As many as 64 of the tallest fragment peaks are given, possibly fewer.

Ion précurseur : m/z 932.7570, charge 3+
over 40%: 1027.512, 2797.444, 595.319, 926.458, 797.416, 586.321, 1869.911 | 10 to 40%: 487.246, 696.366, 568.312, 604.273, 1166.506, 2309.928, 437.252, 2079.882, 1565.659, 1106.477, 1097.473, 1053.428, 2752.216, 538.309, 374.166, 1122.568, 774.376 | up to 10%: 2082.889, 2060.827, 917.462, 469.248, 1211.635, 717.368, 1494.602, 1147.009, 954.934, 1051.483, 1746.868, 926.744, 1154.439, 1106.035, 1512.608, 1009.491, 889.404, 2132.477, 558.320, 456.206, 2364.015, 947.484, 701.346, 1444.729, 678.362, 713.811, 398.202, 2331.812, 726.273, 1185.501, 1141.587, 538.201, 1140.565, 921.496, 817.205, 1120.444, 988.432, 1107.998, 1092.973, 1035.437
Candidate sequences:
  LSNTAVMGDYNGSDC[Carbamidomethyl]ALTETTGTYVR | 99%
Formula: C115H182N32O45S2
Monoisotopic mass: 2795.2378 Da
Precursor error: +4.1 ppm
Matched intensity: 59%
Bonds covered: 14 of 25
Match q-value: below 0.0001
From protein: Lipocalin-like domain-containing protein (SAMN05444388_102407, A0A1M5J6U0)
Organism: Flavobacterium johnsoniae
Observed mass: 2795.249 Da
Residues the ladder does not order: L1-A5, Y10-N11, G12-C15, A16-L17, Y24-R26
Fragment matches: 374.166 = internal SNTA, 398.202 = b4-H2O, 437.252 = y3, 469.248 = b5-H2O, 487.246 = b5, 538.309 = y4, 568.312 = b6-H2O, 586.321 = b6, 595.319 = y5, 678.362 = y6-H2O, 696.366 = y6, 717.368 = b7, 774.376 = b8, 797.416 = y7, 889.404 = b9, 926.458 = y8, 926.744 = precursor-H2O 3+, 1009.491 = y9-H2O, 1027.512 = y9, 1035.437 = b10-NH3, 1097.473 = y20-NH3 2+, 1122.568 = y10-H2O, 1147.009 = y21-NH3 2+, 1166.506 = b11, 1211.635 = y11, 2079.882 = y19, 2082.889 = b20-H2O, 2364.015 = y22-NH3

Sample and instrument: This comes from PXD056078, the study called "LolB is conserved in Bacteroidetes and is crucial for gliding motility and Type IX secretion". This sample is of Flavobacterium johnsoniae origin. The digestion used trypsin. Data were collected on timsTOF Pro.